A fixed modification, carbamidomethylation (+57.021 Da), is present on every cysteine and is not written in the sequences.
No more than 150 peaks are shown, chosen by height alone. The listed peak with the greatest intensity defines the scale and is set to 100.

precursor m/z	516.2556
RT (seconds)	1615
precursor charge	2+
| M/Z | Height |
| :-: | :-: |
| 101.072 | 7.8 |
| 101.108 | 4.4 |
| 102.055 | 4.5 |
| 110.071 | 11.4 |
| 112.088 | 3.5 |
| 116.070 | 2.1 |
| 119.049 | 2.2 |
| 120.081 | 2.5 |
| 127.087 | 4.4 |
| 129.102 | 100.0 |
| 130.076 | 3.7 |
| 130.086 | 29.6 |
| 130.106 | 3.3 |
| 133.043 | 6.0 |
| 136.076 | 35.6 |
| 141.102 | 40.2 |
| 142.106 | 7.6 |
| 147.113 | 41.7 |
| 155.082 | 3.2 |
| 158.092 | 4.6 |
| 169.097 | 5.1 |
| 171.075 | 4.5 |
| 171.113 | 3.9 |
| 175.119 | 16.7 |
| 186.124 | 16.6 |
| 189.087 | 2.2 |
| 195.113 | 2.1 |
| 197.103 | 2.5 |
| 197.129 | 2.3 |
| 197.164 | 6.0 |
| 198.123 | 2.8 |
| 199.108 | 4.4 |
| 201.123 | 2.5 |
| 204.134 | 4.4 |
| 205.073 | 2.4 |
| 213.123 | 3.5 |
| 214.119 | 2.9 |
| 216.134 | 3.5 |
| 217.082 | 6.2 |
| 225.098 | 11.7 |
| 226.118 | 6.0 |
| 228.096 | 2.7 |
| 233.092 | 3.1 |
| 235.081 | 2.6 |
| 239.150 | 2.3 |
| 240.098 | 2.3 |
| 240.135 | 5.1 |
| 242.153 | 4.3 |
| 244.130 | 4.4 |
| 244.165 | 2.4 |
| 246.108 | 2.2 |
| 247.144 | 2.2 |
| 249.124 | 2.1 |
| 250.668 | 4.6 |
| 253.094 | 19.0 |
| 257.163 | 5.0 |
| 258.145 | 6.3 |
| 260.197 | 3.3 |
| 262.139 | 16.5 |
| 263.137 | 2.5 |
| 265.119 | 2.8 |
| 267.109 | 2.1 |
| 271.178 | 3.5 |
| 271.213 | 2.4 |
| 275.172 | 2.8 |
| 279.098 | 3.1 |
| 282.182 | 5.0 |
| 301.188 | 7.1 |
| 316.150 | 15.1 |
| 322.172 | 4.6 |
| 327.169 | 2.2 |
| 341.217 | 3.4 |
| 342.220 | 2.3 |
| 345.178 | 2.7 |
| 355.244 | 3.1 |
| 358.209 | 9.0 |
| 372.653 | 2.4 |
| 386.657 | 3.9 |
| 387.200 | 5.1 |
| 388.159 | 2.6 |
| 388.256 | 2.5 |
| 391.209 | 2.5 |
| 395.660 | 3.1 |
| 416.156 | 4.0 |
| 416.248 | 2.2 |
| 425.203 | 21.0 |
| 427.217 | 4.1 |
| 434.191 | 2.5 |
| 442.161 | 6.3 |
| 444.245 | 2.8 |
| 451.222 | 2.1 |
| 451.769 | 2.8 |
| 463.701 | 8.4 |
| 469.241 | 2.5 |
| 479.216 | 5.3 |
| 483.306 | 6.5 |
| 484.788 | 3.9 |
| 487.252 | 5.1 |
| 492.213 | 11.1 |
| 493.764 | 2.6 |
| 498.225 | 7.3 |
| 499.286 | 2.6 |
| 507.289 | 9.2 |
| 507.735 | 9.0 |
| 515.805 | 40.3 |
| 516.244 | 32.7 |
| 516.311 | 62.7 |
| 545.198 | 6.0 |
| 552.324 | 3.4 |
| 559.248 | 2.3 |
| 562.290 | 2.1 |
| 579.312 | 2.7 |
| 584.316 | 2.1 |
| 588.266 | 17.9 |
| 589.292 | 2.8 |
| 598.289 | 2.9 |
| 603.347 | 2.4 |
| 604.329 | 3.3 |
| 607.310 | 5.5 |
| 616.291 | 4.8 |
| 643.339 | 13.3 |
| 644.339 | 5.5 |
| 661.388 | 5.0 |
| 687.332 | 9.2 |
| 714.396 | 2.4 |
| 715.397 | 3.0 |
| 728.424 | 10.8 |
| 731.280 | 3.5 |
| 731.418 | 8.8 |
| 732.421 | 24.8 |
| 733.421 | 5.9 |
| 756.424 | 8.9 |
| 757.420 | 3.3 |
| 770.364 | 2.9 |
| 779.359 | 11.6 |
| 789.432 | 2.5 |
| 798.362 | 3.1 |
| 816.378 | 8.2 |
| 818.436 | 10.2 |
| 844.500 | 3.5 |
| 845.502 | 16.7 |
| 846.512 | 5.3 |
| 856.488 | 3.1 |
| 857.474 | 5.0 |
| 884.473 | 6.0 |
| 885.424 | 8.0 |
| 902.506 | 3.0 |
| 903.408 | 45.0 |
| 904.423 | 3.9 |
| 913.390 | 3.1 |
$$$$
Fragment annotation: 129.102 = y1-H2O, 903.408 = y7, 147.113 = y1, 136.076 = immonium Y, 130.086 = y1-NH3, 425.203 = y3, 588.266 = y4, 262.139 = y2, 316.150 = int SEV, 687.332 = y5, 816.378 = y6, 442.161 = int YYD, 607.310 = b5, 479.216 = int SEVY, 102.055 = immonium E, 199.108 = b2-NH3, 244.130 = y2-H2O, 101.108 = a1, 427.217 = b4-NH3, 216.134 = b2, 130.106 = y1-H2O M+1, 798.362 = y6-H2O, 770.364 = b6, 589.292 = b5-H2O, 444.245 = b4, 198.123 = b2-H2O, 579.312 = a5, 345.178 = b3, 327.169 = b3-H2O, 416.248 = a4
Suggested sequence: KSEVYYDK, probability 99%
Modifications: none; Precursor mass error: -0.5 ppm; Explained intensity: 35%; Bonds covered: 7 of 7; Protein's organism: Mus musculus; Neutral mass: 1030.497 Da; Stretches of unproven order: none

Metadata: The specimen is from Mus musculus. Protein cleavage by trypsin.